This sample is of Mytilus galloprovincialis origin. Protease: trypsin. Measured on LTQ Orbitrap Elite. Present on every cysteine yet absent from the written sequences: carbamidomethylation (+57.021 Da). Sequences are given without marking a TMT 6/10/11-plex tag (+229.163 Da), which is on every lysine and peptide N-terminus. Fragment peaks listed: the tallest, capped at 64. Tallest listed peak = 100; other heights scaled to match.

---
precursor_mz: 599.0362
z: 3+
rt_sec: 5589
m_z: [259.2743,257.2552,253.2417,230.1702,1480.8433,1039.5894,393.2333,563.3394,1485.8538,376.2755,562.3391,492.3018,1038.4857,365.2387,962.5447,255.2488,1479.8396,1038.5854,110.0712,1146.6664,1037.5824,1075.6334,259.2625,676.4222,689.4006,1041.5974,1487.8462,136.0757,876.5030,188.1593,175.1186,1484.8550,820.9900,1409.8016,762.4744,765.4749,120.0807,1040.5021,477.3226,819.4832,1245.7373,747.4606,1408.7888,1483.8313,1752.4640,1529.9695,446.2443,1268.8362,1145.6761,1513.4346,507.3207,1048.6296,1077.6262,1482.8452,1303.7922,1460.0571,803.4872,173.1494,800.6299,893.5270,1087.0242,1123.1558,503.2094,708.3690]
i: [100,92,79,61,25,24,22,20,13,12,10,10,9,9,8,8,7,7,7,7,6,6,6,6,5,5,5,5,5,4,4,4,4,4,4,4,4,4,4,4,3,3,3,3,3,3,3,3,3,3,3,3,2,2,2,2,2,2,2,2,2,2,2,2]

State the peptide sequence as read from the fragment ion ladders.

The precursor ion at m/z 599.0362 carries charge 3+, so its neutral mass is 1794.087 Da.

y series from the C-terminal end, starting value H2O + H+ (19.018):
y1 376.2755: +357.2577 = K(+229.16)
y 562.3391: +186.0636 = a gap that fits W, or A + D, or E + G (order open)
y 1303.7922: +741.4531 = unidentified residues
Step from the final y ion to the whole peptide (MH+): 491.30 = a gap that fits V + Y, after taking off the terminal +229.16 (order open)

Here is the b series, read from the N-terminus and starting from a proton (1.007):
b1 393.2333: +392.2260 = Y with the terminal +229.16
b2 492.3018: +99.0685 = V
b3 563.3394: +71.0376 = A
b4 676.4222: +113.0828 = L/I
b5 747.4606: +71.0384 = A
b6 876.5030: +129.0424 = E

Across the two ladders, b 876.5030 to the complement of y 562.3391: 357.26 = K(+229.16)

What the steps support is YVALAEK<186.0636>K; they leave the rest open. Each L may be isoleucine.

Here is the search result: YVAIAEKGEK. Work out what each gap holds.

The gap of 186.0636 is GE, calculated 186.064.
Whole peptide: calculated 1794.086 Da, measured 1794.087.

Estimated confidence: firm
Labelled peaks: y1 at 376.2755, y3 at 562.3391, y8 at 1303.7922, b1 at 393.2333, b2 at 492.3018, b3 at 563.3394, b4 at 676.4222, b5 at 747.4606, b6 at 876.5030, a1 at 365.2387, immonium Y at 136.0757, intact tag at 230.1702